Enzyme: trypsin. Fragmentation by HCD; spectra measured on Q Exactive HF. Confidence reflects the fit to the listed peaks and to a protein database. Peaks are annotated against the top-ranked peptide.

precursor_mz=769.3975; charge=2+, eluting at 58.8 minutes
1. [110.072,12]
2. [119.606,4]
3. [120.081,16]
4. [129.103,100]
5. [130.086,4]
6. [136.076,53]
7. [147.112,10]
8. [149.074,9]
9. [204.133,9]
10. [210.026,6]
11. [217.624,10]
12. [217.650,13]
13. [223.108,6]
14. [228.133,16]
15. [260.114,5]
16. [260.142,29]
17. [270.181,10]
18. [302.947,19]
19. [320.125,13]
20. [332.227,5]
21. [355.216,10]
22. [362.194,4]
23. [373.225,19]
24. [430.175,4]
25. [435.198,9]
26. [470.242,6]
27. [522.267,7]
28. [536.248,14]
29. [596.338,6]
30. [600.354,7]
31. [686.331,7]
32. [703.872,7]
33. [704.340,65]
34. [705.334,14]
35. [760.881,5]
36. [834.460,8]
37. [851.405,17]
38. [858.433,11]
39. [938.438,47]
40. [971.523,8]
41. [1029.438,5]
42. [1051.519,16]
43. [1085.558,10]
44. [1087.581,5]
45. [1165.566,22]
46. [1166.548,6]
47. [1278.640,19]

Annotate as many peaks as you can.
imm(F) = 120.081, y_1-H2O = 129.103, y_1-NH3 = 130.086, y_1 = 147.112, internal LN = 228.133, b_2 = 260.142, b_3-H2O = 355.216, b_3 = 373.225, internal PATGC = 430.175, y_4 = 435.198, b_4-NH3 = 470.242, y_5 = 536.248, b_5 = 600.354, y_7-H2O = 686.331, y_13 2+ = 703.872, y_7 = 704.340, prec-NH3 2+ = 760.881, b_7 = 834.460, y_8 = 851.405, y_9 = 938.438, y_10 = 1051.519, y_11 = 1165.566, y_12 = 1278.640

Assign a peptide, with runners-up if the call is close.
MKLNISFPATGCQK
How sure: 99%

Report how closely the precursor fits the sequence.
Since the calculated m/z is 769.3969, the error works out to +0.8 ppm.

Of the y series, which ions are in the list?
y1, y4, y5, y7, y8, y9, y10, y11, y12 and y13.

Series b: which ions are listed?
b2, b3, b5 and b7.